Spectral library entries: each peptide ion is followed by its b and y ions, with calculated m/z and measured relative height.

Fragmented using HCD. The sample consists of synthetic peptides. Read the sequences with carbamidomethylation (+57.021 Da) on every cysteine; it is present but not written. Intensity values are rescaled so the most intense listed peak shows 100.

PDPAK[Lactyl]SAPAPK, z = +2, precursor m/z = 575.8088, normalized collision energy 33
BEGIN PEAKS
469.769 | 100.0% <y9++>
938.531 | 64.7% <y9+>
244.166 | 42.5% <y2+>
213.087 | 34.4% <b2+>
570.325 | 27.7% <y6+>
412.255 | 25.1% <y4+>
770.441 | 24.7% <y7+>
841.478 | 21.4% <y8+>
527.282 | 14.5% <y10++>
1053.557 | 13.5% <y10+>
483.293 | 8.9% <y5+>
147.113 | 7.9% <y1+>
381.177 | 5.6% <b4+>
739.362 | 4.9% <b7+>
581.293 | 4.8% <b5+>
907.452 | 4.1% <b9+>
315.203 | 3.3% <y3+>
310.140 | 2.6% <b3+>
385.724 | 2.2% <y7++>
421.243 | 2.2% <y8++>
668.325 | 1.9% <b6+>
836.415 | 0.9% <b8+>
418.711 | 0.4% <b8++>
242.150 | 0.3% <y5++>
END PEAKS

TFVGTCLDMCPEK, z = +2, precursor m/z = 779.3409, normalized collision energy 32
BEGIN PEAKS
249.123 | 100.0% <b2+>
1210.490 | 81.0% <y10+>
373.208 | 39.0% <y3+>
1052.421 | 31.0% <y8+>
1309.558 | 31.0% <y11+>
664.279 | 28.0% <y5+>
892.390 | 26.0% <y7+>
533.239 | 20.0% <y4+>
1153.469 | 16.0% <y9+>
147.113 | 10.0% <y1+>
526.714 | 4.0% <y8++>
894.403 | 4.0% <b8+>
348.192 | 3.0% <b3+>
390.157 | 3.0% <y6++>
405.213 | 3.0% <b4+>
END PEAKS

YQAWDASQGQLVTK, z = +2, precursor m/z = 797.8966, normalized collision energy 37
BEGIN PEAKS
292.129 | 100.0% <b2+>
363.166 | 34.0% <b3+>
248.160 | 24.0% <y2+>
645.393 | 17.0% <y6+>
460.313 | 14.0% <y4+>
347.229 | 12.0% <y3+>
860.484 | 11.0% <y8+>
931.521 | 11.0% <y9+>
1046.548 | 11.0% <y10+>
147.113 | 8.0% <y1+>
1303.664 | 8.0% <y12+>
1232.627 | 6.0% <y11+>
588.372 | 4.0% <y5+>
773.452 | 4.0% <y7+>
549.246 | 3.0% <b4+>
664.273 | 2.0% <b5+>
END PEAKS

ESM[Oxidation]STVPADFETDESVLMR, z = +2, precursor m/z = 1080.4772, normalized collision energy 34
BEGIN PEAKS
1509.689 | 100.0% <y13+>
1226.572 | 16.9% <y10+>
175.119 | 15.1% <y1+>
734.387 | 11.9% <y6+>
950.461 | 9.4% <y8+>
364.117 | 7.3% <b3+>
1341.599 | 7.3% <y11+>
1608.757 | 5.7% <y14+>
1081.451 | 5.5% <b10+>
605.344 | 4.9% <y5+>
1079.504 | 4.5% <y9+>
1796.837 | 4.1% <y16+>
1412.636 | 3.9% <y12+>
849.413 | 3.2% <y7+>
451.149 | 2.4% <b4+>
419.243 | 2.4% <y3+>
217.082 | 2.0% <b2+>
END PEAKS

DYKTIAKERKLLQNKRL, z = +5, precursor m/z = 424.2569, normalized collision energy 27
BEGIN PEAKS
499.651 | 100.0% <y12+++>
475.972 | 41.0% <y11+++>
571.028 | 24.0% <y14+++>
537.346 | 14.0% <y13+++>
433.274 | 13.0% <y10+++>
508.240 | 12.0% <b4+>
132.102 | 6.0% <y1+>
530.341 | 6.0% <y4+>
613.727 | 6.0% <y15+++>
407.193 | 5.0% <b3+>
288.203 | 4.0% <y2+>
386.245 | 4.0% <y6++>
416.298 | 4.0% <y3+>
649.407 | 4.0% <y10++>
748.973 | 4.0% <y12++>
279.098 | 3.0% <b2+>
621.324 | 3.0% <b5+>
390.259 | 2.0% <y9+++>
658.399 | 2.0% <y5+>
442.787 | 1.0% <y7++>
506.835 | 1.0% <y8++>
713.454 | 1.0% <y11++>
END PEAKS

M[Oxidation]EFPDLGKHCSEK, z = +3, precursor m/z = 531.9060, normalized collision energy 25
BEGIN PEAKS
585.782 | 100.0% <y10++>
659.316 | 68.0% <y11++>
479.742 | 54.0% <y8++>
424.154 | 21.0% <b3+>
277.085 | 20.0% <b2+>
723.838 | 17.0% <y12++>
330.642 | 8.0% <y5++>
147.113 | 7.0% <y1+>
537.256 | 6.0% <y9++>
636.233 | 6.0% <b5+>
660.277 | 6.0% <y5+>
423.200 | 3.0% <y7++>
523.218 | 3.0% <y4+>
394.690 | 2.0% <y6++>
845.393 | 2.0% <y7+>
749.317 | 1.0% <b6+>
END PEAKS

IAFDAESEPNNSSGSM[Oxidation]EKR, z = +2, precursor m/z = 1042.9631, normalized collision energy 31
BEGIN PEAKS
1011.452 | 100.0% <y9+>
1222.548 | 75.9% <y11+>
185.128 | 16.7% <b2+>
175.119 | 14.8% <y1+>
303.214 | 14.8% <y2+>
819.855 | 14.8% <y15++>
647.304 | 13.0% <b6+>
1438.623 | 13.0% <y13+>
447.224 | 11.1% <b4+>
611.778 | 11.1% <y11++>
863.378 | 11.1% <b8+>
950.903 | 11.1% <y17++>
518.261 | 7.4% <b5+>
810.377 | 7.4% <y7+>
897.409 | 7.4% <y8+>
723.345 | 5.6% <y6+>
734.336 | 5.6% <b7+>
877.368 | 5.6% <y16++>
1351.591 | 5.6% <y12+>
432.257 | 3.7% <y3+>
719.815 | 3.7% <y13++>
986.421 | 3.7% <y18++>
1125.495 | 3.7% <y10+>
784.336 | 1.9% <y14++>
END PEAKS

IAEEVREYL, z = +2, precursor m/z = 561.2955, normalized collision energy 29
BEGIN PEAKS
937.463 | 100.0% <y7+>
1008.500 | 78.0% <y8+>
185.128 | 67.0% <b2+>
808.420 | 36.0% <y6+>
679.377 | 26.0% <y5+>
132.102 | 20.0% <y1+>
827.426 | 16.0% <b7+>
295.165 | 15.0% <y2+>
580.309 | 15.0% <y4+>
990.489 | 12.0% <b8+>
314.171 | 9.0% <b3+>
443.214 | 5.0% <b4+>
414.217 | 4.0% <b7++>
495.748 | 3.0% <b8++>
698.383 | 3.0% <b6+>
504.753 | 2.0% <y8++>
469.235 | 1.0% <y7++>
END PEAKS

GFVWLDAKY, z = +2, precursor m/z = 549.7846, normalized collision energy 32
BEGIN PEAKS
205.097 | 100.0% <b2+>
795.404 | 79.0% <y6+>
609.324 | 61.0% <y5+>
496.240 | 44.0% <y4+>
310.176 | 41.0% <y2+>
381.213 | 41.0% <y3+>
304.166 | 29.0% <b3+>
894.472 | 21.0% <y7+>
182.081 | 13.0% <y1+>
490.245 | 12.0% <b4+>
305.166 | 3.0% <y5++>
447.740 | 3.0% <y7++>
603.329 | 3.0% <b5+>
459.248 | 2.0% <b8++>
END PEAKS

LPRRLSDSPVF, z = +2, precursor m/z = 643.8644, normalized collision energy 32
BEGIN PEAKS
419.748 | 100.0% <b7++>
561.325 | 14.0% <b10++>
463.264 | 11.0% <b8++>
838.489 | 8.0% <b7+>
166.086 | 7.0% <y1+>
449.239 | 7.0% <y4+>
362.207 | 6.0% <y3+>
511.791 | 5.0% <b9++>
587.322 | 5.0% <y10++>
211.144 | 2.0% <b2+>
265.155 | 2.0% <y2+>
523.346 | 2.0% <b4+>
920.484 | 2.0% <y8+>
END PEAKS

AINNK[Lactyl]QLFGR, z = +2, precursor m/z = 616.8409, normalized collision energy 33
BEGIN PEAKS
1048.553 | 100.0% <y8+>
620.352 | 54.2% <y5+>
379.209 | 45.4% <y3+>
232.140 | 43.3% <y2+>
934.510 | 43.0% <y7+>
492.293 | 39.6% <y4+>
175.119 | 35.1% <y1+>
820.468 | 33.8% <y6+>
185.128 | 27.2% <b2+>
613.330 | 7.1% <b5+>
299.171 | 6.6% <b3+>
413.214 | 5.7% <b4+>
524.780 | 3.2% <y8++>
410.737 | 2.6% <y6++>
741.389 | 1.5% <b6+>
END PEAKS

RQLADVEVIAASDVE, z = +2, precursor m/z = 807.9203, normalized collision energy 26
BEGIN PEAKS
548.311 | 100.0% <b10++>
512.793 | 63.4% <b9++>
1024.579 | 53.8% <b9+>
911.495 | 44.1% <b8+>
583.830 | 38.7% <b11++>
247.129 | 34.4% <y2+>
456.251 | 31.2% <b8++>
1095.616 | 26.9% <b10+>
1166.653 | 20.4% <b11+>
584.315 | 19.4% <b5+>
1368.712 | 18.3% <b13+>
812.426 | 16.1% <b7+>
148.060 | 15.1% <y1+>
449.188 | 9.7% <y4+>
591.262 | 9.7% <y6+>
684.859 | 9.7% <b13++>
520.225 | 8.6% <y5+>
627.346 | 8.6% <b12++>
734.394 | 7.5% <b14++>
704.346 | 6.5% <y7+>
1253.685 | 5.4% <b12+>
362.156 | 4.3% <y3+>
406.717 | 3.2% <b7++>
END PEAKS

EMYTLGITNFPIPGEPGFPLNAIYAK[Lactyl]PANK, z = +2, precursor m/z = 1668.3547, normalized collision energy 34
BEGIN PEAKS
429.246 | 100.0% <y4+>
863.462 | 17.7% <y7+>
629.362 | 17.5% <y5+>
261.156 | 17.1% <y2+>
700.399 | 11.8% <y6+>
1371.763 | 11.4% <y12+>
1672.906 | 11.1% <y15+>
261.090 | 9.4% <b2+>
1956.023 | 8.6% <y18+>
332.193 | 7.8% <y3+>
976.546 | 7.8% <y8+>
695.307 | 7.6% <b6+>
525.201 | 6.8% <b4+>
1170.550 | 6.3% <b10+>
1161.626 | 5.6% <y10+>
1047.583 | 5.6% <y9+>
424.154 | 5.4% <b3+>
808.391 | 4.8% <b7+>
978.515 | 3.6% <y18++>
638.285 | 3.3% <b5+>
909.439 | 2.8% <b8+>
END PEAKS